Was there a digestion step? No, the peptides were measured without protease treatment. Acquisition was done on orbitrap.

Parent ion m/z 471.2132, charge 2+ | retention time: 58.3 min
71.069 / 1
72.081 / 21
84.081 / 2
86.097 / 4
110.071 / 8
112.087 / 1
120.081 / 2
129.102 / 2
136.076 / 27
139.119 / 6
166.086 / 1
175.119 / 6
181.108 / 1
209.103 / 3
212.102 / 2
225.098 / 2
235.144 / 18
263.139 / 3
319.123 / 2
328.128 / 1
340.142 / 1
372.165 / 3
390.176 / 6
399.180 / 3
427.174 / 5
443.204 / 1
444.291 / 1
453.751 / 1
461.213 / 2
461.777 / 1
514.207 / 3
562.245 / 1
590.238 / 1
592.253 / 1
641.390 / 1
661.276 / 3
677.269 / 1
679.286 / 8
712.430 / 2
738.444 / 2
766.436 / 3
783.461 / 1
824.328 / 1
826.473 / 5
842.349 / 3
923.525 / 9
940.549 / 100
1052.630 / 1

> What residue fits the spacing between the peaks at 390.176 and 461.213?
The gap is 71.037, which matches alanine (A), residue mass 71.037.

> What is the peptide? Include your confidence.
VYSMAHSF
Certainty: secure, 99%
Could also be: n/a

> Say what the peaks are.
* 166.086 = y_1
* 390.176 = y_3
* 461.213 = y_4
* 592.253 = y_5
* 679.286 = y_6
* 340.142 = y_6^2
* 842.349 = y_7
* 263.139 = b_2
* 372.165 = y_3-18
* 443.204 = y_4-18
* 661.276 = y_6-18
* 235.144 = a_2
* 427.174 = int. SMAH
* 72.081 = Imm-V
* 110.071 = Imm-H
* 120.081 = Imm-F
* 136.076 = Imm-Y

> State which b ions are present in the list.
b2.